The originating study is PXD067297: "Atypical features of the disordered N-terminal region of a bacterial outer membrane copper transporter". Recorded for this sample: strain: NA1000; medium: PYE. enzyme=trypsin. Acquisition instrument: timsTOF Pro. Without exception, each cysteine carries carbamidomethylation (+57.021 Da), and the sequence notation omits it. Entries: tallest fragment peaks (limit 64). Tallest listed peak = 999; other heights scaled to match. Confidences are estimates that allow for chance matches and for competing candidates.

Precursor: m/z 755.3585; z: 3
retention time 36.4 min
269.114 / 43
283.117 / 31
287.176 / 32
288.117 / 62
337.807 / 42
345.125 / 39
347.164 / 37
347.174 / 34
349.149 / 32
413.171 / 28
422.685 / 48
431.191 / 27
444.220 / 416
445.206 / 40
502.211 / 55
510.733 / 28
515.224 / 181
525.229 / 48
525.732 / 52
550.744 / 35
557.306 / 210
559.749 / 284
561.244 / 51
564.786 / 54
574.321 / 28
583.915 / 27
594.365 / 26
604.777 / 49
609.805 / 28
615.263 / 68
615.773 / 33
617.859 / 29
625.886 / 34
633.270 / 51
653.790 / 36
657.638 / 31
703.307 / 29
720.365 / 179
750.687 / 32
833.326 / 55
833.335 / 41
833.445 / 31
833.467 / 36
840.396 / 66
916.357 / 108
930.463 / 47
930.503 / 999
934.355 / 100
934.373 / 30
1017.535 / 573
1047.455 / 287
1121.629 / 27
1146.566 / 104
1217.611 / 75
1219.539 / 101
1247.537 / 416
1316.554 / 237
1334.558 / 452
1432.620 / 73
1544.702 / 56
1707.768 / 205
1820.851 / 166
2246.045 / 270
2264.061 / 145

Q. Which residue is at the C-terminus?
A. Arginine [R].

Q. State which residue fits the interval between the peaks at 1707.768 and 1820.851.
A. The gap equals 113.083 and corresponds to leucine or isoleucine (L/I), which has a residue mass of 113.084.

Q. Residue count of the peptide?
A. 21 residues long.

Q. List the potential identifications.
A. SRADAN(+0.98)GCTLAESPIYLPDGR
Posterior probability: 0.90

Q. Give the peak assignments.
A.
288.117: int. AES
347.164: y3
413.171: b4-NH3
444.220: y4
515.224: b10-H2O²⁺
550.744: b11-H2O²⁺
557.306: y5
559.749: b11²⁺
564.786: y10-H2O²⁺
615.263: b12-H2O²⁺
720.365: y6
833.326: b8
833.445: y7
916.357: b9-H2O
930.503: y8
934.373: b9
1017.535: y9
1047.455: b10
1146.566: y10
1217.611: y11
1219.539: a12
1247.537: b12
1316.554: b13-H2O
1334.558: b13
1544.702: b15
1707.768: b16
1820.851: b17
2264.061: p